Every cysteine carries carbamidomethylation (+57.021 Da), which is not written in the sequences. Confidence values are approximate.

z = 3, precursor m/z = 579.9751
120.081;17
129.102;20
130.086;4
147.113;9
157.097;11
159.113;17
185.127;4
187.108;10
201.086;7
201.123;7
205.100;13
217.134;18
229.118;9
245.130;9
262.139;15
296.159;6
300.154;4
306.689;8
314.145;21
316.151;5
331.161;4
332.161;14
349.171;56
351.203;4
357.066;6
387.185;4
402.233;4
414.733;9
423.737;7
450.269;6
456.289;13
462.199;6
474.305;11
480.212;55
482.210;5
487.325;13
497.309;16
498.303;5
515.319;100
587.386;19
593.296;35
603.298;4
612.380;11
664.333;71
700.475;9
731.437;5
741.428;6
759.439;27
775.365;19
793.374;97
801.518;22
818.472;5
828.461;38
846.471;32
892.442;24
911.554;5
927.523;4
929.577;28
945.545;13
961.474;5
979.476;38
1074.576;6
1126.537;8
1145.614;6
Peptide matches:
#1 KVSSLPFSVEALMSDK (confident)
Precursor error: +0.9 ppm
Bonds covered: 12 of 15
From protein: Homeobox protein MSX-2 (MSX2, P35548)
Observed mass: 1736.903 Da
Identified fragments:
y1 147.113
y2 262.139
y3 349.171
y4 480.212
y5 593.296
y6 664.333
y7 793.374
y8 892.442
y9 979.476
y10 1126.537
b4 402.233
b5 515.319
b6++ 306.689
b7 759.439
b8 846.471
b8++ 423.737
b9 945.545
b10 1074.576
b11 1145.614
y1-H2O 129.102
y1-NH3 130.086
y3-H2O 331.161
y4-H2O 462.199
y7-H2O 775.365
y9-H2O 961.474
y11-H2O++ 603.298
b5-H2O 497.309
b7-H2O 741.428
b8-H2O 828.461
b8-H2O++ 414.733
b9-H2O 927.523
a5 487.325
a8 818.472
int(VS-CO) 159.113
int(AL) 185.127
int(VS) 187.108
int(EA) 201.086
int(SL) 201.123
int(PF-CO) 217.134
int(VE) 229.118
int(PF) 245.130
int(VEA) 300.154
int(SVE) 316.151
int(PFS) 332.161
int(SVEA) 387.185
imm(F) 120.081

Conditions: The sample originates from Homo sapiens. Precursor fragmentation: HCD.